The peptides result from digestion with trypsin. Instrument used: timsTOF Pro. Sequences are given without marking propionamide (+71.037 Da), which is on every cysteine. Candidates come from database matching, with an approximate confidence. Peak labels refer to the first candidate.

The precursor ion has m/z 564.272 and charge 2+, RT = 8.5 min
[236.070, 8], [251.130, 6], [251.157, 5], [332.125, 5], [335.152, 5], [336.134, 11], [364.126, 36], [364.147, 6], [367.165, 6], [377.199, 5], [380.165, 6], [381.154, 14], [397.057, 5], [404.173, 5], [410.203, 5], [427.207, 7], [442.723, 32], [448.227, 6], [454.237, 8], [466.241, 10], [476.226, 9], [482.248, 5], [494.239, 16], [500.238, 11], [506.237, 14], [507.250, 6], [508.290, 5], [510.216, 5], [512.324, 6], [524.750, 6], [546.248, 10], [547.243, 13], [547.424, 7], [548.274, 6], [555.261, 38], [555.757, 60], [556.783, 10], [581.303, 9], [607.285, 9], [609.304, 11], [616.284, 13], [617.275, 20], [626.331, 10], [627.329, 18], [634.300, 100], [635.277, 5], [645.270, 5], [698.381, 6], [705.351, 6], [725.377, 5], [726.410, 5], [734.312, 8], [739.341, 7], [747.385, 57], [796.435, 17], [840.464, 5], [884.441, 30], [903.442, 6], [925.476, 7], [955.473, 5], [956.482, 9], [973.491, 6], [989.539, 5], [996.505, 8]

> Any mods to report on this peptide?
No, none to report.

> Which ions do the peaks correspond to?
b3-NH3 364.126
b6-H2O^2+ 367.165
y3 377.199
b3 381.154
y7^2+ 442.723
a4 466.241
b4-H2O 476.226
b4 494.239
y8^2+ 500.238
y4 506.237
precursor-H2O^2+ 555.261
precursor-NH3^2+ 555.757
y5-H2O 616.284
y5-NH3 617.275
y5 634.300
b6-NH3 734.312
y6 747.385
y7 884.441

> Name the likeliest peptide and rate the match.
QDHIQEAMR (prob. 0.99)

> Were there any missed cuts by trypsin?
None present.

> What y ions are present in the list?
y3, y4, y5, y6, y7 and y8.